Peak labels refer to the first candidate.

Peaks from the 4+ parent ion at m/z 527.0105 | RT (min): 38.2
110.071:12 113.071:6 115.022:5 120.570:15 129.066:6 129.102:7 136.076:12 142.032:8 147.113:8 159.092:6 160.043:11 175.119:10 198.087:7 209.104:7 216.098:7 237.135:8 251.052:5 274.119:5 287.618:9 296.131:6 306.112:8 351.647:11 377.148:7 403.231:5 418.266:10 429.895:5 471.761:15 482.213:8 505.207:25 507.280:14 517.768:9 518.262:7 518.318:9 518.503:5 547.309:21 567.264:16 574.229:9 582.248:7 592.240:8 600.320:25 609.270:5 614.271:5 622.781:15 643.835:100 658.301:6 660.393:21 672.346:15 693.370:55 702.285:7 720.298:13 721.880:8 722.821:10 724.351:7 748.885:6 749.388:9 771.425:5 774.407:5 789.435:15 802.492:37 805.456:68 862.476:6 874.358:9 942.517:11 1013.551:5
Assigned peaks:
y10++: 643.835
y6: 805.456
y11++: 693.370
b4: 505.207
y9++: 600.320
y7++: 471.761
y8++: 507.280
b6: 720.298
imm(Y): 136.076
imm(H): 110.071
y7: 942.517
y1: 175.119
b5-H2O: 574.229
y12-NH3++ iso1: 749.388
SWAH internal: 482.213
b2: 306.112
b5: 592.240
QS-H2O internal: 198.087
QS internal: 216.098
b6-H2O: 702.285
AH internal: 209.104
b3: 377.148
imm(W): 159.092
y12-NH3++: 748.885
SW internal: 274.119
y8: 1013.551
y6++: 403.231
Candidates:
- (cam)-M(ox)TAQSQVSWAHPEYIKR | fair

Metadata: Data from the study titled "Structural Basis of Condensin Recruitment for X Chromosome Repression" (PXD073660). The sample under study is from Caenorhabditis elegans. Experimental condition: treatment: BS3 cross-linking; dose: 0.5 mM BS3; extract: in-gel trypsin digest of cross-linked bands. The proteins had been digested by trypsin. The experiment used Orbitrap Ascend as its mass spectrometer.